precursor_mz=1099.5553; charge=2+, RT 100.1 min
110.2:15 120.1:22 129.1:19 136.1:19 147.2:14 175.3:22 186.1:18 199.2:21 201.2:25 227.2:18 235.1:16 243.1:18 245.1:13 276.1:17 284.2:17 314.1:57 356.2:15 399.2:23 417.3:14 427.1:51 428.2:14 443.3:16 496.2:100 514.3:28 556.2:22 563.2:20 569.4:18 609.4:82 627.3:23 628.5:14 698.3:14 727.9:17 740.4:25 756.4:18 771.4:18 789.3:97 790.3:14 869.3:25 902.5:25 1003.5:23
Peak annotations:
* 147.2 = y1
* 563.2 = y5
* 789.3 = y7
* 902.5 = y8
* 1003.5 = y9
* 199.2 = b2
* 314.1 = b3
* 427.1 = b4
* 514.3 = b5
* 627.3 = b6
* 740.4 = b7
* 869.3 = b8
* 129.1 = y1-H2O
* 771.4 = y7-H2O
* 496.2 = b5-H2O
* 399.2 = a4
* 428.2 = b4 iso1
* 790.3 = y7 iso1
Top candidate: (+26)-DGDISILELNVTLPEAEESK
Estimated confidence: fairly confident
PTMs: an acetaldehyde adduct on the N-terminus
Theoretical neutral mass: 2197.1002 Da
Cleavages seen: 12 of 19
Precursor neutral mass: 2197.096 Da

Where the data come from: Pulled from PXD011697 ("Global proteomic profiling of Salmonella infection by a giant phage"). The peptides result from digestion with trypsin. Mass spectrometer: Orbitrap Fusion Lumos. Low-resolution MS/MS; allow 0.5 m/z on fragment masses.